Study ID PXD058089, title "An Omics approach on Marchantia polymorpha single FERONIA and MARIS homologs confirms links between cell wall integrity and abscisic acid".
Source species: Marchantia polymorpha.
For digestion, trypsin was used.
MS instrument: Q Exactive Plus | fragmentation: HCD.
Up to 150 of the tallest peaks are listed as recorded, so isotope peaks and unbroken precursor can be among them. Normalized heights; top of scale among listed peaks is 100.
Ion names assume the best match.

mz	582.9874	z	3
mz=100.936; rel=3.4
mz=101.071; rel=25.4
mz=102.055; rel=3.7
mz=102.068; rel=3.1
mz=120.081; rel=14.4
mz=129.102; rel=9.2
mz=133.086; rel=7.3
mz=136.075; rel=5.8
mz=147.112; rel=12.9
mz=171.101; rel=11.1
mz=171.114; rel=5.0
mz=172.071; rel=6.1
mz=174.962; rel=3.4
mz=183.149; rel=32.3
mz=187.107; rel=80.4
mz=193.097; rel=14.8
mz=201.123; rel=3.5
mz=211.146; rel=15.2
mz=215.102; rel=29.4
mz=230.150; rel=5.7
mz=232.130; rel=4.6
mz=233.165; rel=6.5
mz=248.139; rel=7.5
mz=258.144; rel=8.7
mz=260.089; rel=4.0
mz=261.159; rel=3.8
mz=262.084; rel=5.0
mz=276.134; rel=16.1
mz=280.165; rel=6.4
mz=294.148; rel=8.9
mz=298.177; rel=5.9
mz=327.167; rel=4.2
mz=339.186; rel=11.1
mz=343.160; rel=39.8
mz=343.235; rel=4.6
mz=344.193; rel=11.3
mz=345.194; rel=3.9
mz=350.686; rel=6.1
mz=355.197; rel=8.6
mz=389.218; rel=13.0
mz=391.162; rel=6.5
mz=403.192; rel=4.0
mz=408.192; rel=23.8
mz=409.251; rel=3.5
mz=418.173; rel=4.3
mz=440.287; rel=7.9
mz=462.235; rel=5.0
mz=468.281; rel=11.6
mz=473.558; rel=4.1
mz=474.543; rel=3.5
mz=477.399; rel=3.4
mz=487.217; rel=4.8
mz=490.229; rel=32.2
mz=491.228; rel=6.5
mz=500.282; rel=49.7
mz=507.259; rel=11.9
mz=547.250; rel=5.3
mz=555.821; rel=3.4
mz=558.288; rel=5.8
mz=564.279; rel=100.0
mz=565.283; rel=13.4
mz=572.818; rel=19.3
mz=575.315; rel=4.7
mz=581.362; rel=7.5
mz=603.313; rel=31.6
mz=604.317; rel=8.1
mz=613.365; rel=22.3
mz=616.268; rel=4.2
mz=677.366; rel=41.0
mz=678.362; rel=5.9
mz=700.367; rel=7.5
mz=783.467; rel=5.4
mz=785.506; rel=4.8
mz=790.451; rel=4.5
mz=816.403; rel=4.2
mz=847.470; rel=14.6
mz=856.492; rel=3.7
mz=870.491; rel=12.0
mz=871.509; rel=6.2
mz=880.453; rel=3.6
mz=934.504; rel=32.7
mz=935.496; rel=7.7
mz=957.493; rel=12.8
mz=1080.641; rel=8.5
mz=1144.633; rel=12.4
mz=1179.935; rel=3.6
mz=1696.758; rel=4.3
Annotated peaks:
147.112,y1 +K
294.148,y2 +M(+15.99)
408.192,y3 +N
507.259,y4 +V
564.279,y5 +G
677.366,y6 +L
339.186,y6++
790.451,y7 +L
847.470,y8 +G
934.504,y9 +S
1144.633,y11 +PI
572.818,y11++
215.102,b2 +DV
343.160,b3 +Q
490.229,b4 +F
603.313,b5 +L
700.367,b6 +P
957.493,b9 +ISG
129.102,y1-H2O
230.150,y2-CH4SO
344.193,y3-CH4SO
391.162,y3-NH3
500.282,y5-CH4SO
547.250,y5-NH3
613.365,y6-CH4SO
783.467,y8-CH4SO
1080.641,y11-CH4SO
187.107,a2
462.235,a4
575.315,a5
171.114,internal-GL
183.149,internal-LP-CO
201.123,internal-IS
211.146,internal-LP
233.165,internal-FL-CO
248.139,internal-QF-CO
258.144,internal-ISG
261.159,internal-FL
262.084,internal-NM(+15.99)
276.134,internal-QF
280.165,internal-PIS-H2O
298.177,internal-PIS
355.197,internal-PISG
389.218,internal-QFL
418.173,internal-GVNM(+15.99)
468.281,internal-PISGL
581.362,internal-PISGLL
101.071,imm Q
120.081,imm F
345.194,y3-CH4SO M+1
491.228,b4 M+1
565.283,y5 M+1
604.317,b5 M+1
Sequence: DVQFLPISGLLGVNM(+15.99)K
P(correct): 99%
Mods: oxidation on M15
Molecular formula: C79H131N19O23S
Monoisotopic mass: 1745.9386 Da
Backbone bonds with an ion: 14 of 15
Measured neutral mass: 1745.940 Da